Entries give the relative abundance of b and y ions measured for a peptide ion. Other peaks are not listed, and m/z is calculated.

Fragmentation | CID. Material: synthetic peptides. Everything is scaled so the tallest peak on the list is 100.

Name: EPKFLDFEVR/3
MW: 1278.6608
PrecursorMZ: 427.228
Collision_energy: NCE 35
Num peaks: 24
175.1190 5 y1
178.1024 1 b3++
202.1186 3 y3++
227.1026 1 b2
274.1874 60 y2
275.6528 100 y4++
308.1787 1 b5++
333.1663 36 y5++
355.1976 1 b3
365.6921 1 b6++
389.7083 2 y6++
403.2299 57 y3
439.2263 1 b7++
463.2425 1 y7++
502.2660 1 b4
503.7477 1 b8++
527.2900 2 y8++
550.2984 47 y4
553.2819 1 b9++
615.3501 1 b5
665.3253 13 y5
730.3770 1 b6
778.4094 1 y6
877.4454 1 b7

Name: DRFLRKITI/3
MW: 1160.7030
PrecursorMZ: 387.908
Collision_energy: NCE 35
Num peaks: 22
132.1019 22 y1
136.5713 1 b2++
210.1055 1 b3++
233.1496 17 y2
266.6476 1 b4++
272.1353 4 b2
315.7185 2 y5++
344.6981 35 b5++
346.2336 1 y3
408.7456 54 b6++
419.2037 6 b3
445.7947 9 y7++
465.2876 88 b7++
474.3286 28 y4
515.8115 100 b8++
532.2878 3 b4
630.4297 1 y5
688.3889 2 b5
743.5138 1 y6
816.4839 1 b6
890.5822 1 y7
929.5679 1 b7

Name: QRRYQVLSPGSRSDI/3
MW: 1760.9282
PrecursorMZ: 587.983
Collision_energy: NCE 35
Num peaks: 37
221.1377 8 b3++
247.1288 3 y2
285.1670 3 b2
289.1506 1 y5++
302.6693 8 b4++
317.6614 1 y6++
334.1609 1 y3
366.1878 25 y7++
366.6986 23 b5++
409.7038 7 y8++
416.2328 9 b6++
441.2681 5 b3
466.2458 2 y9++
472.7749 26 b7++
490.2620 8 y4
564.8173 5 b9++
579.8093 1 y11++
593.3280 14 b10++
604.3314 2 b4
634.3155 21 y6
636.8440 17 b11++
661.3409 1 y12++
731.3682 100 y7
732.3900 33 b5
739.3915 18 y13++
758.4106 2 b13++
817.4421 1 y14++
818.4003 69 y8
831.4584 1 b6
931.4843 23 y9
944.5425 1 b7
1030.5527 8 y10
1031.5745 3 b8
1128.6272 1 b9
1158.6113 2 y11
1272.6808 1 b11
1321.6747 3 y12

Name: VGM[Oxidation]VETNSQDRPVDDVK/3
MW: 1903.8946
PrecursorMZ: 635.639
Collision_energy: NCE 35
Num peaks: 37
246.1812 18 y2
288.1554 1 y5++
304.1326 10 b3
361.2082 6 y3
403.2010 6 b4
414.7323 4 y7++
472.2458 2 y8++
476.2351 1 y4
532.2436 5 b5
536.2751 3 y9++
575.3035 1 y5
579.7911 6 y10++
617.2800 5 b11++
672.3563 2 y6
687.3364 43 y12++
715.3406 2 b13++
747.3342 2 b7
751.8577 98 y13++
772.8541 7 b14++
801.3919 100 y14++
828.4574 3 y7
830.3676 50 b15++
834.3662 1 b8
874.9096 16 y15++
879.9018 1 b16++
903.4203 38 y16++
943.4843 1 y8
962.4247 1 b9
1071.5430 1 y9
1077.4517 1 b10
1158.5750 1 y10
1233.5529 1 b11
1272.6179 1 y11
1373.6655 1 y12
1502.7081 1 y13
1544.7009 1 b14
1659.7279 1 b15

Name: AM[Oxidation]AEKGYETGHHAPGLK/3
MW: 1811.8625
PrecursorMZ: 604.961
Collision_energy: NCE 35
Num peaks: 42
219.0798 4 b2
243.1577 1 y5++
260.1969 2 y2
274.1309 1 b5++
290.1169 2 b3
311.6872 3 y6++
317.2183 2 y3
380.2166 6 y7++
384.1733 1 b7++
408.7274 4 y8++
414.2711 13 y4
419.1595 6 b4
448.6945 1 b8++
459.2512 18 y9++
485.3082 9 y5
499.2184 7 b9++
523.7725 4 y10++
527.7291 5 b10++
596.2586 100 b11++
605.3042 1 y11++
622.3671 12 y6
633.8149 13 y12++
664.7880 8 b12++
697.8624 12 y13++
700.3066 17 b13++
748.8330 3 b14++
759.4260 4 y7
762.3837 10 y14++
767.3392 3 b7
777.3437 6 b15++
797.9023 43 y15++
816.4475 3 y8
833.8857 18 b16++
871.4200 1 y16++
896.3818 7 b8
917.4952 2 y9
997.4295 1 b9
1046.5377 1 y10
1054.4509 3 b10
1191.5099 2 b11
1266.6226 1 y12
1328.5688 1 b12

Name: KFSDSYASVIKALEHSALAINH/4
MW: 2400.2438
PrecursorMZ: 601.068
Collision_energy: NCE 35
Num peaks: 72
182.1050 1 b3++
192.1055 1 y3++
227.6241 1 y4++
239.6185 1 b4++
270.1197 8 y2
276.1707 3 b2
283.1345 1 b5++
284.1661 1 y5++
288.1559 1 y8+++
319.6847 1 y6++
331.1700 1 y9+++
363.2007 1 y7++
363.2027 1 b3
383.2037 6 y3
392.5438 1 y11+++
400.1847 2 b7++
409.5520 1 b11+++
431.7301 6 y8++
435.2421 5 y12+++
443.7007 3 b8++
454.2408 17 y4
478.2296 6 b4
493.2349 5 b9++
496.2514 2 y9++
505.9596 4 y14+++
549.7769 8 b10++
552.7935 5 y10++
558.6493 4 y16+++
565.2617 5 b5
567.3250 25 y5
588.3120 34 y11++
612.3160 5 b17+++
613.0037 14 y17+++
613.8244 3 b11++
638.3621 23 y6
649.3430 2 b12++
650.0107 12 b18+++
652.3595 19 y12++
673.6897 11 b19+++
705.8850 7 b13++
709.3674 100 y20+++
711.3844 13 b20+++
725.3940 26 y7
728.3250 8 b6
749.3987 24 b21+++
770.4063 21 b14++
799.3621 7 b7
801.9517 16 y15++
837.4703 12 y16++
838.9358 11 b15++
862.4530 2 y8
882.4518 2 b16++
886.3941 9 b8
917.9703 2 b17++
919.0020 5 y17++
962.5180 3 y18++
974.5124 4 b18++
985.4625 17 b9
991.4955 1 y9
1010.0309 6 b19++
1020.0314 2 y19++
1063.5475 3 y20++
1066.5730 3 b20++
1098.5466 11 b10
1104.5796 1 y10
1123.5944 1 b21++
1175.6167 1 y11
1226.6416 1 b11
1297.6787 1 b12
1303.7117 1 y12
1410.7627 1 b13
1602.8962 1 y15

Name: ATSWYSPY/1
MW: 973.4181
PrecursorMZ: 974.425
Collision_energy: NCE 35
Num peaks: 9
279.1339 9 y2
366.1660 12 y3
446.2034 4 b4
529.2293 10 y4
609.2667 27 b5
696.2988 79 b6
715.3086 7 y5
793.3515 100 b7
903.3883 10 y7

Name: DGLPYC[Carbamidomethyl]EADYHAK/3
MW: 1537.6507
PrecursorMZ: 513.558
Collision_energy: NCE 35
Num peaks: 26
147.1128 1 y1
173.0557 7 b2
178.1080 1 y3++
218.1499 1 y2
286.1397 100 b3
317.1532 1 y5++
352.6718 2 y6++
355.2088 4 y3
383.1925 2 b4
417.1931 2 y7++
497.2084 5 y8++
518.2722 2 y4
546.2559 1 b5
578.7401 15 y9++
633.2991 2 y5
661.2614 2 b11++
683.8085 37 y11++
704.3362 2 y6
706.2865 1 b6
712.3192 4 y12++
833.3788 1 y7
835.3291 1 b7
906.3662 1 b8
993.4095 1 y8
1021.3931 1 b9
1156.4728 1 y9

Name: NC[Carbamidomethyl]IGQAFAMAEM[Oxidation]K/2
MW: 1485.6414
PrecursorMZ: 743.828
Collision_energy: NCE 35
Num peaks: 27
275.0808 19 b2
294.1482 6 y2
388.1649 25 b3
422.1906 1 y7++
423.1908 8 y3
445.1864 5 b4
494.2279 33 y4
521.7385 1 y9++
550.2492 1 y10++
573.2449 7 b5
606.7912 6 y11++
625.2684 28 y5
644.2820 14 b6
686.8065 12 y12++
696.3055 42 y6
791.3505 8 b7
843.3739 52 y7
862.3876 8 b8
914.4110 45 y8
993.4281 15 b9
1042.4696 17 y9
1064.4652 13 b10
1099.4911 100 y10
1193.5078 7 b11
1212.5752 46 y11
1340.5432 5 b12
1372.6058 1 y12

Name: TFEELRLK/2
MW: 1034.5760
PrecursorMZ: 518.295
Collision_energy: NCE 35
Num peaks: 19
147.1128 1 y1
249.1234 22 b2
260.1969 5 y2
265.1947 1 y4++
329.7159 1 y5++
378.1660 7 b3
388.7005 2 b6++
394.2372 19 y6++
416.2980 15 y3
445.2425 2 b7++
467.7715 27 y7++
507.2086 6 b4
529.3820 21 y4
620.2926 2 b5
658.4246 33 y5
776.3937 11 b6
787.4672 100 y6
889.4778 11 b7
934.5356 1 y7

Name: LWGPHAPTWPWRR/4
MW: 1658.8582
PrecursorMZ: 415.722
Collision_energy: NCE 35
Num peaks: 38
166.1137 1 y2++
173.1046 1 y3+++
175.1190 3 y1
205.4556 1 y4+++
259.1533 1 y3++
267.4820 1 y5+++
296.1555 5 b5++
300.1707 9 b2
301.1646 3 y6+++
307.6797 1 y4++
331.2201 1 y2
331.6741 7 b6++
333.5155 2 y7+++
357.1921 4 b3
357.1945 4 y8+++
380.2005 2 b7++
430.7243 1 b8++
435.2318 3 y10+++
451.2432 1 y6++
454.2389 100 y11+++
454.2449 100 b4
495.9228 2 b12+++
499.7696 21 y7++
516.2653 63 y12+++
517.2994 10 y3
523.7640 3 b9++
535.2881 8 y8++
572.2903 1 b10++
591.3038 1 b5
603.8176 1 y9++
614.3521 1 y4
652.3440 1 y10++
662.3409 1 b6
665.3300 1 b11++
759.3937 1 b7
773.8943 1 y12++
800.4315 1 y5
1046.5206 1 b9

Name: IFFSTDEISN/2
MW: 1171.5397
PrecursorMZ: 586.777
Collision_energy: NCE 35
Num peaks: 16
220.0928 25 y2
261.1598 10 b2
333.1768 13 y3
408.2282 19 b3
462.2195 21 y4
495.2602 12 b4
577.2464 100 y5
596.3079 2 b5
678.2941 9 y6
711.3348 16 b6
765.3261 29 y7
840.3774 23 b7
912.3945 6 y8
953.4615 68 b8
1040.4935 35 b9
1059.4629 1 y9

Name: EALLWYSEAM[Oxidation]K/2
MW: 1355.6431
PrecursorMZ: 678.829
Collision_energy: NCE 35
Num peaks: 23
201.0870 3 b2
291.1336 1 y5++
294.1482 3 y2
314.1711 14 b3
365.1853 5 y3
427.2551 13 b4
465.7049 2 y7++
494.2279 15 y4
522.2469 4 y8++
578.7890 10 y9++
581.2599 43 y5
613.3344 29 b5
614.3076 10 y10++
744.3232 100 y6
776.3978 16 b6
863.4298 7 b7
930.4026 100 y7
992.4724 4 b8
1043.4867 27 y8
1063.5095 3 b9
1156.5707 5 y9
1210.5449 7 b10
1227.6078 1 y10

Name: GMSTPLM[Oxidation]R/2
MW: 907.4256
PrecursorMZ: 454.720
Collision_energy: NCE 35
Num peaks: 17
175.1190 3 y1
189.0692 15 b2
266.6492 6 y4++
276.1013 12 b3
317.1731 3 y5++
322.1544 1 y2
360.6891 36 y6++
377.1489 9 b4
426.2093 100 y7++
435.2384 2 y3
474.2017 1 b5
532.2912 43 y4
587.2858 1 b6
633.3389 22 y5
720.3709 54 y6
734.3212 3 b7
851.4114 1 y7